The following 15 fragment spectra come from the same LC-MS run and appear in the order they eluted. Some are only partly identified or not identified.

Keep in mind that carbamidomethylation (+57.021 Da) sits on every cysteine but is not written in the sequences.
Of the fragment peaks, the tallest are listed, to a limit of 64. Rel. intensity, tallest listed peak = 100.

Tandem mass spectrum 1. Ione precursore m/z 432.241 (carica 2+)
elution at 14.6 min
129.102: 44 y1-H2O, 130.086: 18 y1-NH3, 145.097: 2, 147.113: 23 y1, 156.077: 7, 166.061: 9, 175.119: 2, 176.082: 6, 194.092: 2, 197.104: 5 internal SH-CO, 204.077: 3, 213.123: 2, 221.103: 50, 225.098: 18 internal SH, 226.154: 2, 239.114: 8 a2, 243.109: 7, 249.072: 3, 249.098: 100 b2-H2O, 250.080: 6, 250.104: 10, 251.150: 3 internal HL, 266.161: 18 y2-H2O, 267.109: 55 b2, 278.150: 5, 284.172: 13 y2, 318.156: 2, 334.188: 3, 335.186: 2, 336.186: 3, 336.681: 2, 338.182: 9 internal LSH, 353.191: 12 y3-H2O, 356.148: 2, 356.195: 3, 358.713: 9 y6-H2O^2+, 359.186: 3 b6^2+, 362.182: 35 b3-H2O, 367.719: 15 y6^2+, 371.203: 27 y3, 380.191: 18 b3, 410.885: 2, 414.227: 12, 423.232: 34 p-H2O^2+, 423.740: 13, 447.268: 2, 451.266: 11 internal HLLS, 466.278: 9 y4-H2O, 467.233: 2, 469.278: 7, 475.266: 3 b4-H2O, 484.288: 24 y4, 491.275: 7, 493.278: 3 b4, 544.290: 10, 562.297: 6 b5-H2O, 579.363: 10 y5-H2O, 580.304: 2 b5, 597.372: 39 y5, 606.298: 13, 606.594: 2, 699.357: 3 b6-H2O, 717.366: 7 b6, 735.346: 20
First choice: EHLLSHK (0.99)
Matched intensity: 73%
Measured neutral mass: 862.467 Da
Order taken from the database: none

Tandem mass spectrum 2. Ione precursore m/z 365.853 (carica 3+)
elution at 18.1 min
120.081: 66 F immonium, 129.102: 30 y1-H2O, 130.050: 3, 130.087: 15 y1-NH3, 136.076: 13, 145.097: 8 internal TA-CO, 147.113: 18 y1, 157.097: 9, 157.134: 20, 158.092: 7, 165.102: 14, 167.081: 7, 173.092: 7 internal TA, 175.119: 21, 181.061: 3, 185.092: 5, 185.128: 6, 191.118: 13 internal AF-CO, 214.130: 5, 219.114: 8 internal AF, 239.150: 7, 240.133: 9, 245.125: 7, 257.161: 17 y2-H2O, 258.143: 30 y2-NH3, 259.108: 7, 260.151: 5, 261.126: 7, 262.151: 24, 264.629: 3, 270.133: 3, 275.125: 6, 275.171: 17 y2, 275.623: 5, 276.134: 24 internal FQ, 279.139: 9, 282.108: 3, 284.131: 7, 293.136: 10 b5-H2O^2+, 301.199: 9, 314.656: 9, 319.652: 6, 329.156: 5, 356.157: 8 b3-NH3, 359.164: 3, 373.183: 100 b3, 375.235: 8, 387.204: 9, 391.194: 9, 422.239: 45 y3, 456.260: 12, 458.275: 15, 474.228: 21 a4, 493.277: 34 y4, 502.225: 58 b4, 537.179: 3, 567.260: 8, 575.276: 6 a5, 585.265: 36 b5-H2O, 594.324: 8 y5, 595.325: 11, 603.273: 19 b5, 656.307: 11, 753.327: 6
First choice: RTDETAFQK (0.99)
Matched intensity: 64%
Measured neutral mass: 1094.537 Da
Order taken from the database: R1-D3

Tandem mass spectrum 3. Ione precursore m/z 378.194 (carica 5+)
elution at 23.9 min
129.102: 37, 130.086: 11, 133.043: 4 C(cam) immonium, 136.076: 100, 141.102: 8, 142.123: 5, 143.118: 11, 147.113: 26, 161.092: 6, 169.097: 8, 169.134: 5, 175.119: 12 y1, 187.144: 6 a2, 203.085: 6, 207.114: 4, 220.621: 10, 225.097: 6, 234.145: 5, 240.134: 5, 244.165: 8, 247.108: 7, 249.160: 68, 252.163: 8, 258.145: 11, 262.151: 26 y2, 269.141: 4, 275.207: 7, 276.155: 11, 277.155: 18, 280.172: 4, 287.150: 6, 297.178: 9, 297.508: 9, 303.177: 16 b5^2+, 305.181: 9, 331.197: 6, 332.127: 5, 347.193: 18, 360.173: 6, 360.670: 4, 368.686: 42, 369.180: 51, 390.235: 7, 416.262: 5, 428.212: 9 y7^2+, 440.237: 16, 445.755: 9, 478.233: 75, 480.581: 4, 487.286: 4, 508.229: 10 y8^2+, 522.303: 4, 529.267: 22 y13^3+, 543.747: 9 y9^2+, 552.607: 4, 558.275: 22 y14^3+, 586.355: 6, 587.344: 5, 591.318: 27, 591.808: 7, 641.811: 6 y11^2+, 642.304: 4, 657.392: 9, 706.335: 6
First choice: LTSFRPVACANHRDSR (0.90)
Matched intensity: 16%
Measured neutral mass: 1885.934 Da
Order taken from the database: L1-T2, F4-R5, P6-V7, A10-D14

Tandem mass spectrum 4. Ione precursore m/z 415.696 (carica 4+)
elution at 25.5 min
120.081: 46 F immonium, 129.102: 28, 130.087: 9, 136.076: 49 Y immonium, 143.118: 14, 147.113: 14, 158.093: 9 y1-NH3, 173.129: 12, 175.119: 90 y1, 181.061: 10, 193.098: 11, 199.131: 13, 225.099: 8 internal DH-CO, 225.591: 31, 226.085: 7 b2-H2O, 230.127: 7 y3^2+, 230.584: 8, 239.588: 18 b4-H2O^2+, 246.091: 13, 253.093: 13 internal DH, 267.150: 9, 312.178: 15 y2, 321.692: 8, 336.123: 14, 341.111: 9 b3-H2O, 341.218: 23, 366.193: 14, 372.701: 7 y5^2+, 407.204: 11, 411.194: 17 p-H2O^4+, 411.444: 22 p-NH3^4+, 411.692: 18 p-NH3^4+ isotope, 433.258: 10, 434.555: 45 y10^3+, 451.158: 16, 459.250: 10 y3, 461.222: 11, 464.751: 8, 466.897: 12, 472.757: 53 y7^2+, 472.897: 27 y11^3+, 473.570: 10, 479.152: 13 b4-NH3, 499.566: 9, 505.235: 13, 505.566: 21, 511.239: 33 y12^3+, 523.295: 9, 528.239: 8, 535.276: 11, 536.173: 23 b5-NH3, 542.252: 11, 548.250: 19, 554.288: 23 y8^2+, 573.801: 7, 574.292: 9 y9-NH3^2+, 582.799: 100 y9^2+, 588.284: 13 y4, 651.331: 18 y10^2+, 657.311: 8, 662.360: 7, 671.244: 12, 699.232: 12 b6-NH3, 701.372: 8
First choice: QDDHGYISREFHR (0.99)
Matched intensity: 61%
Measured neutral mass: 1658.755 Da
Order taken from the database: I7-S8

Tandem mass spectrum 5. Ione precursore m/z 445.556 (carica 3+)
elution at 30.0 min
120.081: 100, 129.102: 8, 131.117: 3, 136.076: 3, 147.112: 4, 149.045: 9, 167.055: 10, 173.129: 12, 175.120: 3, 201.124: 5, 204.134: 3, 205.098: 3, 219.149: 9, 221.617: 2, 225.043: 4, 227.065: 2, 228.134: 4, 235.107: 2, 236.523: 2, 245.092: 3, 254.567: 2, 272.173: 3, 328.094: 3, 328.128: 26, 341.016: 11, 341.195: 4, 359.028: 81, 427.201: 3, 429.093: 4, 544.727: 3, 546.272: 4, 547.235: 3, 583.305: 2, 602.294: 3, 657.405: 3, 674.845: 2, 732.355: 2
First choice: not identified
Measured neutral mass: 1333.646 Da

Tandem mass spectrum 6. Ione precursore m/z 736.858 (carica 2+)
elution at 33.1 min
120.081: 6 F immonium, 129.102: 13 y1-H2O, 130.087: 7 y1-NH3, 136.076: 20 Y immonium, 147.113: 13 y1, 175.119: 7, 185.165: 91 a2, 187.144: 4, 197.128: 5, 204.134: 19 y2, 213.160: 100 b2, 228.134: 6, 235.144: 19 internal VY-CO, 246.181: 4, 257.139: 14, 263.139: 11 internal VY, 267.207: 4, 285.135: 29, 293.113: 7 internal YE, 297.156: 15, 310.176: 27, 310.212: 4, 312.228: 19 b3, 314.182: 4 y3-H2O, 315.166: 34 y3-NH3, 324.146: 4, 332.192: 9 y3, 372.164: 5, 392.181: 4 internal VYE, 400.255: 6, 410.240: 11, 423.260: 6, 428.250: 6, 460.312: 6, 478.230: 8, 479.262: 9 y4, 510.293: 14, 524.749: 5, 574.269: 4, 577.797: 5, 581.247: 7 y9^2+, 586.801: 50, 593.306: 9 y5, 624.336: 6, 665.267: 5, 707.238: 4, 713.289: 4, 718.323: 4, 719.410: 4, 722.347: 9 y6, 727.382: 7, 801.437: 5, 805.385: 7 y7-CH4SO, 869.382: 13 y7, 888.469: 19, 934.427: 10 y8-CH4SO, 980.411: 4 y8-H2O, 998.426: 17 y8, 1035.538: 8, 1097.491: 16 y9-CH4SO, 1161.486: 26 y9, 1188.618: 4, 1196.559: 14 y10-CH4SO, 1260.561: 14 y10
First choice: VIVYEM[Oxidation]ENFQGK (0.99)
Matched intensity: 62%
Measured neutral mass: 1471.701 Da
Order taken from the database: V1-I2

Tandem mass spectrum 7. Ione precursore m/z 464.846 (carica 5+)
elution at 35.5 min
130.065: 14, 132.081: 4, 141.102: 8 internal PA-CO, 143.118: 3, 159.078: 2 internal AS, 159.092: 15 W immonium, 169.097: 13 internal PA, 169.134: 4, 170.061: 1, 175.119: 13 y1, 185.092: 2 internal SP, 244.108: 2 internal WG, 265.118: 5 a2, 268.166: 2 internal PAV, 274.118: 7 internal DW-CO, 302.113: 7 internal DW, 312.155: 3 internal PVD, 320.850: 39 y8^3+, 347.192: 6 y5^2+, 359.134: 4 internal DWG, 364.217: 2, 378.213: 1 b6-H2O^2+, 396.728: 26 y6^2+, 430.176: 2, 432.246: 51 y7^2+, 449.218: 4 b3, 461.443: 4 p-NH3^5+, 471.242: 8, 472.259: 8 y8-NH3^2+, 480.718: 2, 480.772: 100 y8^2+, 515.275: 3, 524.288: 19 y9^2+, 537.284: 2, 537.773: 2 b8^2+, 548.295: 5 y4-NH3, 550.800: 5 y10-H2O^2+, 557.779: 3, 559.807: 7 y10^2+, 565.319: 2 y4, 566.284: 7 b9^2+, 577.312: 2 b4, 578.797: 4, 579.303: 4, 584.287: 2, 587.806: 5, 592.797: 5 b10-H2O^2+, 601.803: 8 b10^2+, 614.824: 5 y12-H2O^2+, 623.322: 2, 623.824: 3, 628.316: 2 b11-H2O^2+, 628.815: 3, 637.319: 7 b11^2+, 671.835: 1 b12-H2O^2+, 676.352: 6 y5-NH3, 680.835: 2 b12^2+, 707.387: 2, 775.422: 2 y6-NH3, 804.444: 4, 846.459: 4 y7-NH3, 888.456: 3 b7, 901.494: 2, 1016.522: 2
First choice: EYRKPVDWGAASPAVQSFRR (0.99)
Matched intensity: 84%
Measured neutral mass: 2319.194 Da
Order taken from the database: E1-R3, P5-D7, S17-R19

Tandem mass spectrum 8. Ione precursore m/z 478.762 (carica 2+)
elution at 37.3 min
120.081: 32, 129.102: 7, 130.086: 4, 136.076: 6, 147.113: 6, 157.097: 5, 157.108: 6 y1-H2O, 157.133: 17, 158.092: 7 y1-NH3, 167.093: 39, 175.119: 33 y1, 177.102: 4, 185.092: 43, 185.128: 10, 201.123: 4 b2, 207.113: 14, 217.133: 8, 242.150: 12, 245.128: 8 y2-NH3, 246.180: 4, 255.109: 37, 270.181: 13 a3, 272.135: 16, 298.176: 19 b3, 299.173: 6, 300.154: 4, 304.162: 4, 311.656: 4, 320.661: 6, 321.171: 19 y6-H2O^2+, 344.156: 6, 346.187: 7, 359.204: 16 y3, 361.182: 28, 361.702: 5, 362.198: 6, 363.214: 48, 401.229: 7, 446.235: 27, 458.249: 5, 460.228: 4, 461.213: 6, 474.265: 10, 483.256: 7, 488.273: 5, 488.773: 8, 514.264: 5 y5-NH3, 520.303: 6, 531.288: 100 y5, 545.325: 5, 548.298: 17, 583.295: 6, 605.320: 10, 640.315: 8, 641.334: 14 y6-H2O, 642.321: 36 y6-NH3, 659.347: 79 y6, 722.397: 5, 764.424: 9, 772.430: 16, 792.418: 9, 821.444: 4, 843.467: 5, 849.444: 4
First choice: LSPQATPSR (0.99)
Matched intensity: 38%
Measured neutral mass: 955.509 Da
Order taken from the database: L1-S2, A5-T6, P7-S8

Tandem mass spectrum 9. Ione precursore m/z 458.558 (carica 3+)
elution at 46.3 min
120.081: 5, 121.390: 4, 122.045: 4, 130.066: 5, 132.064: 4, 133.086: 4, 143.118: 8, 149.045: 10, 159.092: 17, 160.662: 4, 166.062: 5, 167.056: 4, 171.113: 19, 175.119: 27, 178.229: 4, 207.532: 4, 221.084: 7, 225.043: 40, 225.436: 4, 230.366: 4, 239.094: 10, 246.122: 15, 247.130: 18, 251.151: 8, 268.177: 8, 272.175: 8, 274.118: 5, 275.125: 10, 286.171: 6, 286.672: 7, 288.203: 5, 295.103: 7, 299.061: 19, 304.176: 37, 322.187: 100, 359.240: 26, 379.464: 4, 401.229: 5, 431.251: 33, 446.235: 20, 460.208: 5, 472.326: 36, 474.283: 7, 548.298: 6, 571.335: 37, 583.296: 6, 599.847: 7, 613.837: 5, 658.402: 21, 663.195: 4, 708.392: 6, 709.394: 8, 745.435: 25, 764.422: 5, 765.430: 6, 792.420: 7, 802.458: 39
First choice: unknown
Measured neutral mass: 1372.652 Da

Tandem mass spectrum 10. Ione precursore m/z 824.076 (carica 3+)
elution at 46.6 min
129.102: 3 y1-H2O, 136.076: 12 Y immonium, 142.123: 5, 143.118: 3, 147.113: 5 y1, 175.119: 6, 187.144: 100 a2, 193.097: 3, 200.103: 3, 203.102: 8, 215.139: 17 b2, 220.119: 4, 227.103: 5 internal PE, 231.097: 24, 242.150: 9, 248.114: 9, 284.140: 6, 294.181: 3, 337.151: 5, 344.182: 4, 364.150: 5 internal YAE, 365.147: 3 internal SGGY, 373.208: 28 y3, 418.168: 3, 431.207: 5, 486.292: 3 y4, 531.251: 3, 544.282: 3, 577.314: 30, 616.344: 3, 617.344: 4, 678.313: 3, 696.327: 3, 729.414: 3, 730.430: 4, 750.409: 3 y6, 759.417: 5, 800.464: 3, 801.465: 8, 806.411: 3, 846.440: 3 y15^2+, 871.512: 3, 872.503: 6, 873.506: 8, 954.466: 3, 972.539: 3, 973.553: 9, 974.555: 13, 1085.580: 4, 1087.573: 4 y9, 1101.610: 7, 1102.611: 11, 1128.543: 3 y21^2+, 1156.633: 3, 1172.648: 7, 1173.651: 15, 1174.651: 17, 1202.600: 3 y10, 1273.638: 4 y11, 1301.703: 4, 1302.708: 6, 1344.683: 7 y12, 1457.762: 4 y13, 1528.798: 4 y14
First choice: TISGGYAEYALAADHTVYTLPEK (0.99)
Matched intensity: 43%
Measured neutral mass: 2469.206 Da
Order taken from the database: T1-I2, S3-E8, H15-V17, Y18-T19, P21-E22

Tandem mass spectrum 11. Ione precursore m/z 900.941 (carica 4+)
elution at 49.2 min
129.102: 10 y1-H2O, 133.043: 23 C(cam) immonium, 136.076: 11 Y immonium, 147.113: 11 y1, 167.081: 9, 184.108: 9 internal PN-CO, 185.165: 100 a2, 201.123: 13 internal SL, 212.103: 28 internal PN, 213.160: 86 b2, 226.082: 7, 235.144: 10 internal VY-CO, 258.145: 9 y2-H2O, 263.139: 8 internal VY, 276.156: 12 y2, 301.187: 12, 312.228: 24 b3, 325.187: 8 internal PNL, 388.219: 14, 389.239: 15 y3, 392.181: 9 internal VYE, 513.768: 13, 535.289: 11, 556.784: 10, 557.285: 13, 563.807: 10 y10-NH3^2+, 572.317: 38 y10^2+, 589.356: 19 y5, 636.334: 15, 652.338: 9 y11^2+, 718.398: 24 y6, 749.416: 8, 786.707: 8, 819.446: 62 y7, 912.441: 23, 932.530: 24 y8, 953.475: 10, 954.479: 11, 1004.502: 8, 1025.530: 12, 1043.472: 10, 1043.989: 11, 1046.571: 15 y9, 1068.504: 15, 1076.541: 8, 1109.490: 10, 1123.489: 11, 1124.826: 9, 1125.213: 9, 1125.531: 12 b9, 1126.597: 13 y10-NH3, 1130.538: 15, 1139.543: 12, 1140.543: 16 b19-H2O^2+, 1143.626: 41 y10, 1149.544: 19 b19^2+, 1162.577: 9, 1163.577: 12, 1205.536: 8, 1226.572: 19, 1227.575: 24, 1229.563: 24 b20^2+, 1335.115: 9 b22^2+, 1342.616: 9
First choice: VIVYEMENFQGKRCELTAECPNLTESLLEK (0.90)
Matched intensity: 66%
Measured neutral mass: 3599.735 Da
Order taken from the database: V1-I2, Y4-F9, Q10-E19, S26-L27
Looks chimeric with: LPSNVDQSALSCSLSADGM[Oxidation]LTFSGPK/3 at m/z 900.10, with y3 at 301.187 | y4 at 388.219 | y5 at 535.289 | y6 at 636.334 | y7 at 749.416 | b9 at 912.441 | y9 at 953.475 | b10 at 1025.530 | y10 at 1068.504 | y11 at 1139.543 | y12 at 1226.572

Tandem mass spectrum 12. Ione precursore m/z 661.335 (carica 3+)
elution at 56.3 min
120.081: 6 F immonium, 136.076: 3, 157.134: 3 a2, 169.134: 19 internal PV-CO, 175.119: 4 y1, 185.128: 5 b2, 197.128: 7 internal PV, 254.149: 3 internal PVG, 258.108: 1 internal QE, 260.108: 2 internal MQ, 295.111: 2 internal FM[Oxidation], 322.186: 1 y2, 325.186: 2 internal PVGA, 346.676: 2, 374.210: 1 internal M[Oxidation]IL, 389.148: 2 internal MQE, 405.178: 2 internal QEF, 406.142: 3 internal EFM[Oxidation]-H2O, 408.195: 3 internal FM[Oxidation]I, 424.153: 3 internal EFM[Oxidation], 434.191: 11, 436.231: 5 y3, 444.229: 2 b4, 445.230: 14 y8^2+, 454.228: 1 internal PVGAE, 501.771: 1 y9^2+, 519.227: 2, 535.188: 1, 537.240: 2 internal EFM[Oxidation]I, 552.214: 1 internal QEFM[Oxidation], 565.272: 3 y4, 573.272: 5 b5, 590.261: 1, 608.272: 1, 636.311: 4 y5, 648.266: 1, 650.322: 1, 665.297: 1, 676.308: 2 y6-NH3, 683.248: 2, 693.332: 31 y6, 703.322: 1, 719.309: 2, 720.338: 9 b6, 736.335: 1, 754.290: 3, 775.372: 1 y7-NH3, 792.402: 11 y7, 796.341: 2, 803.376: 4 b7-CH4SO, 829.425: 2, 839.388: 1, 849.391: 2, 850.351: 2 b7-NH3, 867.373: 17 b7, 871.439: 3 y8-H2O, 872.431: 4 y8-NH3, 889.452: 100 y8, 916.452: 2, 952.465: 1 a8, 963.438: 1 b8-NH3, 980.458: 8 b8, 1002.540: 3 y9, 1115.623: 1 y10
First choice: LAMQEFM[Oxidation]ILPVGAENFR (0.99)
Matched intensity: 87%
Measured neutral mass: 1980.983 Da
Order taken from the database: L1-A2, M3-Q4

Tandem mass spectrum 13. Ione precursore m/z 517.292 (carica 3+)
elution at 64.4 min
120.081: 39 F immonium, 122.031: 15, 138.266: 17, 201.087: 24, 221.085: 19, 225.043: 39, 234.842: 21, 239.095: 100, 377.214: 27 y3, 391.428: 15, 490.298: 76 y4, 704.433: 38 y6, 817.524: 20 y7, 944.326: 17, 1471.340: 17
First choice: GTDVNVFITILTTR (0.90)
Matched intensity: 41%
Measured neutral mass: 1548.854 Da
Order taken from the database: G1-F7, T9-I10, T12-R14

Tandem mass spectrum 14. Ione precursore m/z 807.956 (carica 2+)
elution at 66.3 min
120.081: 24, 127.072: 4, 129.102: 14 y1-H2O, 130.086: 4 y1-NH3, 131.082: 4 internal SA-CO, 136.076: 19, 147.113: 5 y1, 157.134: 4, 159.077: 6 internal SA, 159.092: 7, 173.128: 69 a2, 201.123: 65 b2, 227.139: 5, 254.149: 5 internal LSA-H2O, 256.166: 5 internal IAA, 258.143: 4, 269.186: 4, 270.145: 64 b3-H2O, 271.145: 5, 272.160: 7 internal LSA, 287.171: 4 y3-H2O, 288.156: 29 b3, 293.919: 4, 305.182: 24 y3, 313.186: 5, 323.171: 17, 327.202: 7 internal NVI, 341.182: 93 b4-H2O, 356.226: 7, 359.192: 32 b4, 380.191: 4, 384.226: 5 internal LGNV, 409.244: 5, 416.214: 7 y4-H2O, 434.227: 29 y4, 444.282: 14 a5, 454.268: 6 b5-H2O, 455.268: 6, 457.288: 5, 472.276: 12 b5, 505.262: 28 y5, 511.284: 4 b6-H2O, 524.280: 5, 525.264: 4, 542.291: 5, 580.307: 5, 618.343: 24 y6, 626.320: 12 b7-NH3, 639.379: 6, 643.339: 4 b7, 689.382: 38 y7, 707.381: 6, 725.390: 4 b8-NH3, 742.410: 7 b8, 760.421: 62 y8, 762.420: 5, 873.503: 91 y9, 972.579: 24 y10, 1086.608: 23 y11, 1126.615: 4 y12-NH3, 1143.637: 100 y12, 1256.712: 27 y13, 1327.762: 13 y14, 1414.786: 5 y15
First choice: SLSALGNVIAALAEGTK (0.99)
Matched intensity: 86%
Measured neutral mass: 1613.897 Da
Order taken from the database: S1-L2, G15-T16

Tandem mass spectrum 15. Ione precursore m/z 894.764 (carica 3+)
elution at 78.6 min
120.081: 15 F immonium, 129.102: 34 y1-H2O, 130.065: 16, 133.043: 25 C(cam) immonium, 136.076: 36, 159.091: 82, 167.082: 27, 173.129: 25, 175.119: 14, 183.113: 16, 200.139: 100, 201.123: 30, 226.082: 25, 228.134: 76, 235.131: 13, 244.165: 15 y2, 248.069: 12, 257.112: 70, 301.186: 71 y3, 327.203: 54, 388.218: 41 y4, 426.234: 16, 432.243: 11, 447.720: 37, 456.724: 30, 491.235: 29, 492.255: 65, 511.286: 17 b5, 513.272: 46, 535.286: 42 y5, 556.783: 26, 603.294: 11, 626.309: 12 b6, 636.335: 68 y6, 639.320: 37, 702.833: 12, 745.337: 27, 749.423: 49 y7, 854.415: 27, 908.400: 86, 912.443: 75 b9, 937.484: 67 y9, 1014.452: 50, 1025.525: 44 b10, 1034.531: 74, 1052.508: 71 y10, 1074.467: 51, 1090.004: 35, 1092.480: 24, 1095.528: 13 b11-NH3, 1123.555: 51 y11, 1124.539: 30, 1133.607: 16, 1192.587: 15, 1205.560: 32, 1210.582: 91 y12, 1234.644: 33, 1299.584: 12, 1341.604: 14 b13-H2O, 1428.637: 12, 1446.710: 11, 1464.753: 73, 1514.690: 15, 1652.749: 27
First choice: LPSNVDQSALSCSLSADGMLTFSGPK (0.98)
Matched intensity: 34%
Measured neutral mass: 2681.270 Da
Order taken from the database: L1-V5, Q7-A9, S11-L14, G18-M19, P25-K26

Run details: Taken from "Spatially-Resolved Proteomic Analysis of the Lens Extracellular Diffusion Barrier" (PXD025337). The sample is from Bos taurus. Sample details: material: lens cortex (laser capture microdissected). Digested with trypsin. The fragmentation method was HCD, and the measurements were made on Q Exactive Plus.